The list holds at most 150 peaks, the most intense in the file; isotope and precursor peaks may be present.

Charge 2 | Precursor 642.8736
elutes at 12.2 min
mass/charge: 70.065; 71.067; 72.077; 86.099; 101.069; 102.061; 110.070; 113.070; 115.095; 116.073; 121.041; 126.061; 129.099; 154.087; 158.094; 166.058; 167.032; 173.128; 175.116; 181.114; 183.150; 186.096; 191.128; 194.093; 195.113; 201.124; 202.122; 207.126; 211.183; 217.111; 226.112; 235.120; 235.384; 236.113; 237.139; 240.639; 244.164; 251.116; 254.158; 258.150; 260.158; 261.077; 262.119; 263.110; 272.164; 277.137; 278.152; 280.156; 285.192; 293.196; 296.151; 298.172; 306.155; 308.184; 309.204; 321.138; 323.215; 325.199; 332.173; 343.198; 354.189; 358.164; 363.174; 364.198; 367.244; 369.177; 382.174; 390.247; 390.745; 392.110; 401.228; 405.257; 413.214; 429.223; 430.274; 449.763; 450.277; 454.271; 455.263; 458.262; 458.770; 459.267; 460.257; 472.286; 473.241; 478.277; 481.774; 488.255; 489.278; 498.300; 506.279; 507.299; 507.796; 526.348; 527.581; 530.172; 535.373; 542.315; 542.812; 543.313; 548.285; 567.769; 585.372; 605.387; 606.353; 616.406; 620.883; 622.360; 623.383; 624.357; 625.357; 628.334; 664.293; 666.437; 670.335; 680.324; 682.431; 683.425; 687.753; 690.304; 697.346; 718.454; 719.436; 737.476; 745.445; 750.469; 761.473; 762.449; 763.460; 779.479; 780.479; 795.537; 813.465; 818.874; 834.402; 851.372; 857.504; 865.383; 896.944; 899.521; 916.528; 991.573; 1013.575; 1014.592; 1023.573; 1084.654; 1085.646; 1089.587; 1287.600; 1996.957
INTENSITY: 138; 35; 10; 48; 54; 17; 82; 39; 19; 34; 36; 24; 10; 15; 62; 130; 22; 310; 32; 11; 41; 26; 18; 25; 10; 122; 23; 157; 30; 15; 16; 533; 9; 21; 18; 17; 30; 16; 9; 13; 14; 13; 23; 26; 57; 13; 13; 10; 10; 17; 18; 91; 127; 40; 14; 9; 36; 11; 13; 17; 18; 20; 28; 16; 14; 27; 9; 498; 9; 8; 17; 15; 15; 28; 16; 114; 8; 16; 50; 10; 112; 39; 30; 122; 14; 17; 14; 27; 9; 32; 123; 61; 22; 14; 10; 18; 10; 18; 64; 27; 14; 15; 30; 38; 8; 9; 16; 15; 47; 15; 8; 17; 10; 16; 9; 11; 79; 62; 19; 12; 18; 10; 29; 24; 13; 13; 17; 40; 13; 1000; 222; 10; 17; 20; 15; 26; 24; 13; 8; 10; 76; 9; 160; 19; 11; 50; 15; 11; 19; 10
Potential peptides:
1) TVAPHPPIPISR (99%)
Modifications: none | Explained intensity: 73% | Cleavages seen: 9 of 11 | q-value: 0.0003 | Precursor neutral mass: 1283.733 Da | Order not shown by the fragments: T1-V2, P9-I10
Fragment annotation: 779.48 y7 | 235.12 internal PH | 390.25 y7 2+ | 173.13 a2 | 780.48 y7 isotope | 1013.58 y9 | 207.13 internal PH-CO | 70.07 imm. P | 306.16 internal APH | 506.28 b5 | 472.29 y4 | 201.12 b2 | 449.76 y8-H2O 2+ | 458.77 y8 2+ | 298.17 internal PIS | 110.07 imm. H | 682.43 y6 | 916.53 y8 | 542.81 y10 2+ | 158.09 y1-NH3 | 683.43 y6 isotope | 507.30 y9 2+ | 272.16 b3 | 455.26 y4-NH3 | 1084.65 y10 | 86.10 imm. L/I | 762.45 y7-NH3 | 459.27 y8 2+ isotope | 175.12 y1 | 498.30 y9-H2O 2+ | 244.16 a3 | 585.37 y5 | 429.22 internal PHPP | 488.26 b5-H2O | 543.31 y10 2+ isotope | 507.80 y9 2+ isotope | 1014.59 y9 isotope | 542.32 internal PHPPI | 478.28 a5 | 813.47 b8 | 761.47 y7-H2O | 454.27 y4-H2O | 405.26 internal PPIP | 1085.65 y10 isotope | 332.17 internal PHP | 763.46 y7-NH3 isotope | 1023.57 b10 | 899.52 y8-NH3 | 195.11 internal PP | 254.16 b3-H2O | 390.75 y7 2+ isotope | 450.28 y8-NH3 2+

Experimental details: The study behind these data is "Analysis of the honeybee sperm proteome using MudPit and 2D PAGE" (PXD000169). The sample analysed here came from Apis mellifera. For digestion, trypsin was used.